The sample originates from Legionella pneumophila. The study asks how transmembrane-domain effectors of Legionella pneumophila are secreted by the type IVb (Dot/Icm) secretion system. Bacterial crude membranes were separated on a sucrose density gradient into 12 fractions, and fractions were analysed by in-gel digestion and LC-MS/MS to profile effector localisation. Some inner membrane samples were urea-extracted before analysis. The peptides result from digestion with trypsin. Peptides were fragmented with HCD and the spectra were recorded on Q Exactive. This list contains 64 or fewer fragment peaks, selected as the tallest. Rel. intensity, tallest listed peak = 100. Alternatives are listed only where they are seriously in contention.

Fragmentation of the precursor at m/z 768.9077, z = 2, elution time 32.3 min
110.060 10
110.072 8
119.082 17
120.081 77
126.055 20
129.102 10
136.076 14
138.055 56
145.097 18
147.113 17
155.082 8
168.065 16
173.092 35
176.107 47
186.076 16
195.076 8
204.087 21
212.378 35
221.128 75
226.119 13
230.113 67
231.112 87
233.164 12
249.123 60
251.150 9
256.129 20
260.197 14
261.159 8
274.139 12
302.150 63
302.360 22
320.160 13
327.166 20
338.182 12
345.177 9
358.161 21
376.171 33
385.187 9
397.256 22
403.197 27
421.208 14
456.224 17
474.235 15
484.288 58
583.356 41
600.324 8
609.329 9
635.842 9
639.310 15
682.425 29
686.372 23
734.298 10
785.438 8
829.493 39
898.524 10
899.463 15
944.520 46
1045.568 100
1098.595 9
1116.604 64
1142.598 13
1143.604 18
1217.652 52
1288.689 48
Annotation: 147.113 [y1 +K]; 260.197 [y2 +I]; 397.256 [y3 +H]; 484.288 [y4 +S]; 583.356 [y5 +V]; 682.425 [y6 +V]; 829.493 [y7 +F]; 944.520 [y8 +D]; 1045.568 [y9 +T]; 1116.604 [y10 +A]; 1217.652 [y11 +T]; 609.329 [y11^2]; 1288.689 [y12 +A]; 249.123 [b2 +FT]; 320.160 [b3 +A]; 421.208 [b4 +T]; 639.310 [b12^2]; 129.102 [y1-H2O]; 1098.595 [y10-H2O]; 600.324 [y11-H2O^2]; 635.842 [y12-H2O^2]; 686.372 [y13-H2O^2]; 231.112 [b2-H2O]; 302.150 [b3-H2O]; 403.197 [b4-H2O]; 474.235 [b5-H2O]; 221.128 [a2]; 145.097 [internal-TA-CO]; 155.082 [internal-TA-H2O]; 173.092 [internal-TA]; 251.150 [internal-HI]; 256.129 [internal-TAT-H2O]; 274.139 [internal-TAT]; 338.182 [internal-SHI]; 345.177 [internal-TATA]; 110.072 [imm H]; 120.081 [imm F]
Sequences that fit:
#1 FTATATDFVVSHIK - 99%
Precursor mass error: +1.6 ppm; Backbone bonds with an ion: 12 of 13; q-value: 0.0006; Measured neutral mass: 1535.801 Da